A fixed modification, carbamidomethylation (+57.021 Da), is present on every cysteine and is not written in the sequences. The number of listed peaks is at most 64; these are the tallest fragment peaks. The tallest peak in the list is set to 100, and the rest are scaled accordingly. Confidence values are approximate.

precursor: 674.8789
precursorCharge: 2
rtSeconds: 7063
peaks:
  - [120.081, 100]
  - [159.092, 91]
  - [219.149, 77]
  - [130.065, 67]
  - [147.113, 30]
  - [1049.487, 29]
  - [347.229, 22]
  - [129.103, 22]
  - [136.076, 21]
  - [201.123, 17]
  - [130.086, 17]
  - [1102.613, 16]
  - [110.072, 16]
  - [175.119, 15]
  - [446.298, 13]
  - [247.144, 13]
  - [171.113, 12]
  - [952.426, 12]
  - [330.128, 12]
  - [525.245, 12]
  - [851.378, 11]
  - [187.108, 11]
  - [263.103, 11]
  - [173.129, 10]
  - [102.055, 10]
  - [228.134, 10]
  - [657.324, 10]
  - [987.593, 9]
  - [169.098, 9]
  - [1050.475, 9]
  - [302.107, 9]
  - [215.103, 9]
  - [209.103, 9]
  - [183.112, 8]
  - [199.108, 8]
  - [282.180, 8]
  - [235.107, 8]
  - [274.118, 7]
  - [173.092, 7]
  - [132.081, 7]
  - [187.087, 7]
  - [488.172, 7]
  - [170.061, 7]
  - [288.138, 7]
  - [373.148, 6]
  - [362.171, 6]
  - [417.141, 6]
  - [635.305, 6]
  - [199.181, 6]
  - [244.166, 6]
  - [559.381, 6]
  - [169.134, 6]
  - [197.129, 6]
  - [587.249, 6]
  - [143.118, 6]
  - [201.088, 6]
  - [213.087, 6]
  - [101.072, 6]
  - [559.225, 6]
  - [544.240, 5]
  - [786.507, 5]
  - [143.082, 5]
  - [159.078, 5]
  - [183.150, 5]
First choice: VFDSNLNLVTVK
How sure: very high, 99%
PTMs: none
Chemical formula: C61H101N15O19
Calculated mass: 1347.7398 Da
Error: +2.5 ppm
Protein: Carboxypeptidase (CELE_Y16B4A.2, K8ESM2)
Location: 956-967
Protein's organism: Caenorhabditis elegans
Neutral mass: 1347.743 Da
Peak identities:
m/z 147.11: y1
m/z 347.23: y3
m/z 446.30: y4
m/z 559.38: y5
m/z 786.51: y7
m/z 987.59: y9
m/z 1102.61: y10
m/z 247.14: b2
m/z 362.17: b3
m/z 129.10: y1-H2O
m/z 130.09: y1-NH3
m/z 219.15: a2
m/z 120.08: imm(F)

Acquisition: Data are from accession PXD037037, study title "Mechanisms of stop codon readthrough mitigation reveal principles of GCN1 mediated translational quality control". Organisms in this study: Caenorhabditis elegans and Homo sapiens. Cleavage enzyme: trypsin. Mass spectrometer: Q Exactive HF. Fragmentation method: HCD.